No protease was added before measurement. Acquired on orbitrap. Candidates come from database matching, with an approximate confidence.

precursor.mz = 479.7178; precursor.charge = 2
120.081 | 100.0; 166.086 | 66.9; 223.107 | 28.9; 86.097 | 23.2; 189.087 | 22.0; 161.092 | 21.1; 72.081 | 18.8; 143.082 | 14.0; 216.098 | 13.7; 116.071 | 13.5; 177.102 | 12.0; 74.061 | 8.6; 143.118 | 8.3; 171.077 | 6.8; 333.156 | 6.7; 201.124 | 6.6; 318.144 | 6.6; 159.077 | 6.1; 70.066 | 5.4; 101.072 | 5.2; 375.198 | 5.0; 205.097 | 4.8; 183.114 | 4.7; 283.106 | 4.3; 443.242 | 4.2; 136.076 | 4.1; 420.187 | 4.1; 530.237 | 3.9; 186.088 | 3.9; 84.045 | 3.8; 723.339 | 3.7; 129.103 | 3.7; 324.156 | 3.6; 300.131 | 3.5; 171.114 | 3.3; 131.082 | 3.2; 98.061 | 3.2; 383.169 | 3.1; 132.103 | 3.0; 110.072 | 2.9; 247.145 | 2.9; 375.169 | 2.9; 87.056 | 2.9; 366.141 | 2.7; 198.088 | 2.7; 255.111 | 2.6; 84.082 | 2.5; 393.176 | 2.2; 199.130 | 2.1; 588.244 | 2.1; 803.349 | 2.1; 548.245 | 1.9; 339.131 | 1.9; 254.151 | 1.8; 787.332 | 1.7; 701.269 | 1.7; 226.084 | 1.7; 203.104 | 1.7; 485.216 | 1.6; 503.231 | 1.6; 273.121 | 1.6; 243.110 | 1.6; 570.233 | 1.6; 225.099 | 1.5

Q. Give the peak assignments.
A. 166.086 is y1 | 223.107 is y2 | 324.156 is y3 | 189.087 is b2 | 393.176 is b4 | 205.097 is y2-H2O | 420.187 is y4-H2O | 548.245 is y5-H2O | 171.077 is b2-H2O | 318.144 is b3-H2O | 375.169 is b4-H2O | 161.092 is a2 | 131.082 is TG-CO internal | 159.077 is TG internal | 186.088 is GQ internal | 198.088 is NT-H2O internal | 216.098 is NT internal | 243.110 is QN internal | 255.111 is NTG-H2O internal | 273.121 is NTG internal | 300.131 is GQN internal | 333.156 is FGQ internal | 74.061 is imm T | 84.045 is imm Q-NH3 | 87.056 is imm N | 101.072 is imm Q | 120.081 is imm F

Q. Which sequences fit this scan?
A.
#1 STFGQNTGF (prob. 0.99)

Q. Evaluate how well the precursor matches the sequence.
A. Theoretical m/z = 479.7169, thus error = +1.9 ppm.

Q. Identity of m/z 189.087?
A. What appears at m/z 189.087 is b2, namely the first 2 residues (ST), charge 1+.